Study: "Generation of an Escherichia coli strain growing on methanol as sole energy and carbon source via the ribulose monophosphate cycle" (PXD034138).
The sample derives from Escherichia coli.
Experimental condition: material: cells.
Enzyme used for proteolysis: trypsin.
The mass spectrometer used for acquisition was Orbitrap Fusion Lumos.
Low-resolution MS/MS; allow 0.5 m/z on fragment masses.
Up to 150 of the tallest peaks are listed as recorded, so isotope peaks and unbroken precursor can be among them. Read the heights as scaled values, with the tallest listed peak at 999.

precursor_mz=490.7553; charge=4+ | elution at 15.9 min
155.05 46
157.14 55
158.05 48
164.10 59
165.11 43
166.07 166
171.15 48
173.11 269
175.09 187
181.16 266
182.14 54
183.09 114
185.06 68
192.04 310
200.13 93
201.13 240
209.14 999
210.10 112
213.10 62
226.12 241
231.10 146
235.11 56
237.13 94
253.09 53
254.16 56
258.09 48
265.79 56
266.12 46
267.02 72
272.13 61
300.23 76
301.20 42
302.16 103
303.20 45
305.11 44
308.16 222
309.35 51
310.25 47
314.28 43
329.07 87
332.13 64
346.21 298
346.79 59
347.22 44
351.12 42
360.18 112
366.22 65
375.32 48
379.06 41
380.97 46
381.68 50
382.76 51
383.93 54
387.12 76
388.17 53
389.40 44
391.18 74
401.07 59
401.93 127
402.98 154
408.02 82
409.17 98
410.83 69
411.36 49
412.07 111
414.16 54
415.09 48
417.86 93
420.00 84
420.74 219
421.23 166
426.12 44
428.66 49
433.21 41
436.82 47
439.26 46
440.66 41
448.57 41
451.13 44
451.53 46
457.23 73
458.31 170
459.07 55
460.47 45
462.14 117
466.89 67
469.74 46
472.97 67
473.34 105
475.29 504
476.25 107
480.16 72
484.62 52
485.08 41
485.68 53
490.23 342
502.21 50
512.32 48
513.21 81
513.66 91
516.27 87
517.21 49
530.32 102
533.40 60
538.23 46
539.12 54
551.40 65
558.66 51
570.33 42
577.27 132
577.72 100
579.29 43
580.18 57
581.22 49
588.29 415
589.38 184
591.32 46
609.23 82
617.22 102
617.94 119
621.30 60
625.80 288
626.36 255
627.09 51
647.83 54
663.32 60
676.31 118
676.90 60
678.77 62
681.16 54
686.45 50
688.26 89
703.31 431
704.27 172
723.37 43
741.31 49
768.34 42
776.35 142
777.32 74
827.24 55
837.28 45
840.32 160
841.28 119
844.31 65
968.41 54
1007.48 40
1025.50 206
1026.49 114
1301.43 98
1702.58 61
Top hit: AHVTAETPKGKHDIEGNR (0.99)
Elemental formula: C82H134N28O28; Calculated monoisotopic mass: 1958.9922 Da; Intensity explained: 44%; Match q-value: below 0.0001; From protein: Toxin-antitoxin biofilm protein TabA (tabA, P0AF96); Residues: 26-43; Taxon: Escherichia coli; Observed mass: 1958.992 Da; Residues whose order the peaks leave open: A1-H2, G16-N17
Annotated peaks:
175.09 → y1
346.21 → y3
475.29 → y4
588.29 → y5
703.31 → y6
840.32 → y7
420.74 → y7^2+
968.41 → y8
1025.50 → y9
513.66 → y9^2+
577.27 → y10^2+
625.80 → y11^2+
417.86 → y11^3+
676.31 → y12^2+
776.35 → y14^2+
209.14 → b2
308.16 → b3
409.17 → b4
480.16 → b5
609.23 → b6
157.14 → y1-H2O
272.13 → y2-NH3
329.07 → y3-NH3
457.23 → y4-H2O
570.33 → y5-H2O
192.04 → b2-NH3
391.18 → b4-H2O
462.14 → b5-H2O
591.32 → b6-H2O
181.16 → a2
458.31 → b13^3+ or y4-NH3
476.25 → y4 iso1
589.38 → y5 iso1
704.27 → y6 iso1
1026.49 → y9 iso1